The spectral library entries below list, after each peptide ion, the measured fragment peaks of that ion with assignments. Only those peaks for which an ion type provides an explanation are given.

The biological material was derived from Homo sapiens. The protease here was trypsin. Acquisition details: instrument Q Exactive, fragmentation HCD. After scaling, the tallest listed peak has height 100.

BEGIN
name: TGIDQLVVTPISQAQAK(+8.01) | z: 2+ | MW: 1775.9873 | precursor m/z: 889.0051
m/e, Relative, label
155.127, 15, y1
159.076, 15, b2
244.093, 29, int. DQ
272.162, 16, b3
357.177, 32, int. IDQ
387.188, 20, b4
425.259, 16, y4
515.246, 26, b5
600.336, 15, a6
610.322, 18, b6-H2O
611.308, 16, b6-NH3
628.330, 18, b6
640.350, 27, y6
850.488, 100, y8
951.538, 72, y9
1149.682, 58, y11
1262.749, 16, y12
END
Confidence: 99%

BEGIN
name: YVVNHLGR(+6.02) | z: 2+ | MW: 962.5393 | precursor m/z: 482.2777
m/e, Relative, label
110.072, 14, imm H
136.076, 100, imm Y
181.140, 5, y1
223.157, 2, int. HL-CO
235.145, 31, a2
238.162, 5, y2
244.658, 4, y4++
251.150, 2, int. HL
263.140, 14, b2
301.677, 3, y5++
342.699, 5, y6-NH3++
351.211, 5, y6++
351.246, 4, y3
400.747, 5, y7++
473.763, 3, precursor-NH3++
488.304, 8, y4
585.321, 2, y5-NH3
602.349, 14, y5
684.388, 3, y6-NH3
701.419, 31, y6
800.484, 4, y7
END
Confidence: 99%

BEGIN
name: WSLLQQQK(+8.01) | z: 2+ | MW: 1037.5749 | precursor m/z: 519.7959
m/e, Relative, label
101.071, 9, imm Q
137.117, 10, y1-H2O
155.127, 9, y1
159.092, 100, imm W
201.124, 4, int. SL
242.150, 8, int. LQ
246.124, 7, a2
256.108, 13, b2-H2O
257.125, 9, int. QQ
265.176, 6, y2-H2O
266.159, 9, y2-NH3
274.119, 14, b2
283.186, 9, y2
369.193, 10, b3-H2O
393.234, 13, y3-H2O
394.218, 15, y3-NH3
411.246, 11, y3
511.281, 4, precursor-NH3++
522.278, 18, y4-NH3
539.304, 17, y4
635.363, 4, y5-NH3
652.387, 33, y5
765.471, 30, y6
835.482, 4, y7-NH3
852.504, 42, y7
END
Confidence: 99%

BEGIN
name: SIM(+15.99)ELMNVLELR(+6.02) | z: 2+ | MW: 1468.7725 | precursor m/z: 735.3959
m/e, Relative, label
102.056, 19, imm E
173.129, 70, a2
181.140, 26, y1
201.124, 45, b2
243.133, 21, int. EL
261.126, 20, int. IM(+15.99)
277.084, 30, int. M(+15.99)E
294.223, 32, y2
348.159, 26, b3
390.170, 31, int. IM(+15.99)E
423.266, 32, y3
536.355, 22, y4
749.459, 51, y6
880.503, 100, y7
993.576, 49, y8
1122.615, 48, y9
END
Confidence: 99%